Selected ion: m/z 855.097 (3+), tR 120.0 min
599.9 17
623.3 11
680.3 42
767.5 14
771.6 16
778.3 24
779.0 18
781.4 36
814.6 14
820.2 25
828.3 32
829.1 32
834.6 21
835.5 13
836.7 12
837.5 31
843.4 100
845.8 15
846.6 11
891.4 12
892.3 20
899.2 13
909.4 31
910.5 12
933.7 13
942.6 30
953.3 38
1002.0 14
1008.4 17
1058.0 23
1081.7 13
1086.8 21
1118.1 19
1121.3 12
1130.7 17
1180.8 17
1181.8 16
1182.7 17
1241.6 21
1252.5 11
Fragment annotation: 623.3 [y6], 680.3 [y7], 781.4 [y8], 909.4 [y9], 1008.4 [y10], 1252.5 [y12], 845.8 [y16^2+], 1081.7 [y20^2+], 599.9 [b10^2+], 778.3 [b13^2+], 828.3 [b14^2+], 942.6 [b16^2+], 1058.0 [b18^2+], 1086.8 [b19^2+], 1180.8 [b21^2+], 891.4 [y9-18], 933.7 [b16-18^2+], 910.5 [y9 isotope]
Call: IC[Carbamidomethyl]KENEVVLLIDEVQTGC[Propionamide]GSTGK
ID confidence: 0.85
Mods: carbamidomethylation on C2 and propionamide on C18
Formula: C107H183N29O39S2
Share of listed intensity explained: 43%
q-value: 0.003
Neutral mass: 2562.269 Da

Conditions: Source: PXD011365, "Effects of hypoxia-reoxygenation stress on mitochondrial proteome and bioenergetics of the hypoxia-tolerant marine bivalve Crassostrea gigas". In terms of species, the sample is from Magallana gigas. The sample: material: gill mitochondria; extract: phosphoprotein-enriched mitochondrial proteins. Digested with trypsin. Precursor fragmentation: CID. MS2 resolution: low (0.5 m/z tolerance).